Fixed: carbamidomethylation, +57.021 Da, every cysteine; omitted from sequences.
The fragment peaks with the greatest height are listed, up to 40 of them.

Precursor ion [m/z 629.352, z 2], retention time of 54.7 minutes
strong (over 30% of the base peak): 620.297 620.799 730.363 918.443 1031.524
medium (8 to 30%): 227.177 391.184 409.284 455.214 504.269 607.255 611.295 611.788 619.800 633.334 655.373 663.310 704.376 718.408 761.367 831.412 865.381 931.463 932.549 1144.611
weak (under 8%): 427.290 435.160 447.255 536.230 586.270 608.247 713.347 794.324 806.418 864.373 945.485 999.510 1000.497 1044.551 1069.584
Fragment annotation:
ion	m/z
b2	227.177
y3	391.184
b4-H2O	409.284
b4	427.290
internal-PELD	455.214
y4	504.269
y6-NH3	713.347
y6	730.363
y7	831.412
y8	918.443
y9	1031.524
y10	1144.611
Top candidate: LLLSTPELDEK
Conf.: confident, 99%
Chemical formula: C56H96N12O20
Calculated monoisotopic mass: 1256.6864 Da
Precursor neutral mass: 1256.689 Da
Order not shown by the fragments: P6-E7, D9-K11

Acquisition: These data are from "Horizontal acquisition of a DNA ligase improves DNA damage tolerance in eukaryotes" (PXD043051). The sample was prepared from Adineta vaga. Sample details: material: whole animal soluble protein extract. Digestion: trypsin. These spectra were measured on timsTOF Pro.